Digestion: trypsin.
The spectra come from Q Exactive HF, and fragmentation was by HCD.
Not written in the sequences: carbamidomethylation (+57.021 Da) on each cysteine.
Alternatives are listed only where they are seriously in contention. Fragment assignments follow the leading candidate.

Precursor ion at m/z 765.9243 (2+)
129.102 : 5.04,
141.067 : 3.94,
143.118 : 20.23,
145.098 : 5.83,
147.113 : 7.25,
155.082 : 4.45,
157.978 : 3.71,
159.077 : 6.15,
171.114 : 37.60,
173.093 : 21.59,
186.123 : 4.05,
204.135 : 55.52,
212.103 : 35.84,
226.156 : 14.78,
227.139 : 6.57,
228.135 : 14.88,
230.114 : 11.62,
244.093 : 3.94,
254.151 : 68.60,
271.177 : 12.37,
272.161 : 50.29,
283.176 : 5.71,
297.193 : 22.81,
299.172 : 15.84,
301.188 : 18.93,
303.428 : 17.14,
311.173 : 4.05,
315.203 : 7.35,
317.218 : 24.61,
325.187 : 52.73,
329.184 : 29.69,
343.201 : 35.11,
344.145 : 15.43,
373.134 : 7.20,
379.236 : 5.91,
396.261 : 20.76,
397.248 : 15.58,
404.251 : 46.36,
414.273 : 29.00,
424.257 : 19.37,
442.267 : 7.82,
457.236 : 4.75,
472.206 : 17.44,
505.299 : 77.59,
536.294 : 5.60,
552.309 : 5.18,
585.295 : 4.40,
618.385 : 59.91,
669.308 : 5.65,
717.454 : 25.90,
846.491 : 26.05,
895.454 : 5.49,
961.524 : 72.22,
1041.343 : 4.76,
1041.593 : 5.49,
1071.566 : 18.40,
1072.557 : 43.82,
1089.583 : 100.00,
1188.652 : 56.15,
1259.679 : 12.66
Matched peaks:
ion	m/z
y1	147.113
y2	204.135
y3	317.218
y4	404.251
y5	505.299
y6	618.385
y7	717.454
y8	846.491
y9	961.524
y10	1089.583
y11	1188.652
y12	1259.679
b2	171.114
b3	272.161
b4	343.201
b5	442.267
y1-H2O	129.102
y2-H2O	186.123
y10-H2O	1071.566
y10-NH3	1072.557
y10-H2O++	536.294
b3-H2O	254.151
b4-H2O	325.187
b5-H2O	424.257
b9-H2O	895.454
a2	143.118
a4	315.203
a5	414.273
int(GT-H2O)	141.067
int(TA-CO)	145.098
int(TA-H2O)	155.082
int(GT)	159.077
int(TA)	173.093
int(GTA-H2O)	212.103
int(VQ)	228.135
int(GTA)	230.114
int(QD)	244.093
int(AVQ)	299.172
int(GTAV)	329.184
int(DEV)	344.145
int(QDE)	373.134
int(VQDE)	472.206
Leading candidate: LGTAVQDEVITSLGK
P(correct): 99%
Mods: none; Chemical formula: C66H115N17O24; Precursor error: +2.6 ppm; Intensity explained: 87%; Bond coverage: 13 of 14; Observed mass: 1529.834 Da; Order taken from the database: L1-G2